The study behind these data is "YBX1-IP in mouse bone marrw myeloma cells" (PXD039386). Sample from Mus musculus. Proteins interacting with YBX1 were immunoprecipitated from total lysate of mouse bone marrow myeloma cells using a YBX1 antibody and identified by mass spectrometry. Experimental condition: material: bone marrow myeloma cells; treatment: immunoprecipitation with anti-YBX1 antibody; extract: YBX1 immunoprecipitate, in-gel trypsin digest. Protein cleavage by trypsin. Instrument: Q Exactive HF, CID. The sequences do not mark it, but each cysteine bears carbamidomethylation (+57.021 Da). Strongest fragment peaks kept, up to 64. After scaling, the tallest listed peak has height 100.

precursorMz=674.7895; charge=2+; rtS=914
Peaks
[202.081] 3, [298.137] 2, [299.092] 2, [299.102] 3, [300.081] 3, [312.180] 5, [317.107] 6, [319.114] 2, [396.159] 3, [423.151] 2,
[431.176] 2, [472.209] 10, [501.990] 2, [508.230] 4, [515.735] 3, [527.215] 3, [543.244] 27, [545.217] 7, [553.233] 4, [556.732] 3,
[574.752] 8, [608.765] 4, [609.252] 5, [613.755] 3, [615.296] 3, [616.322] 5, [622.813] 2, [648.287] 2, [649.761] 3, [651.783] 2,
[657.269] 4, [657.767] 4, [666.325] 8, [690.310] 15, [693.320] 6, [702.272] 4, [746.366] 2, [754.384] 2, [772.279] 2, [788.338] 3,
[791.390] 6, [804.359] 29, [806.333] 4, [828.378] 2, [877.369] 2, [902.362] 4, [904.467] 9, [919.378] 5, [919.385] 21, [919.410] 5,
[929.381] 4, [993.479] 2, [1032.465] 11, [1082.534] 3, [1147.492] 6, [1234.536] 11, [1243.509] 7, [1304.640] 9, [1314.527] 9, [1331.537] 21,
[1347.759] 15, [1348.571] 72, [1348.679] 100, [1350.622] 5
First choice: NSDLDNFACHR, firm, 99%
Modifications: only the fixed ones
Share of listed intensity explained: 47%
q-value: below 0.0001
Species: Mus musculus
Precursor neutral mass: 1347.564 Da
Residues whose order the peaks leave open: H10-R11
Labelled peaks: p (1348.57) | y6 (804.36) | y4 (543.24) | y7 (919.39) | y5 (690.31) | y10 (1234.54) | y8 (1032.47) | y3 (472.21) | b5 (545.22) | y9 (1147.49) | b3 (317.11) | y10-NH3²⁺ (609.25) | y2 (312.18) | y8-NH3²⁺ (508.23) | y7-NH3 (902.36) | y10-H2O²⁺ (608.77) | b7 (806.33) | b3-NH3 (300.08) | b2 (202.08) | b5-H2O (527.22) | b3-H2O (299.10) | int. SDLD (431.18) | b8 (877.37)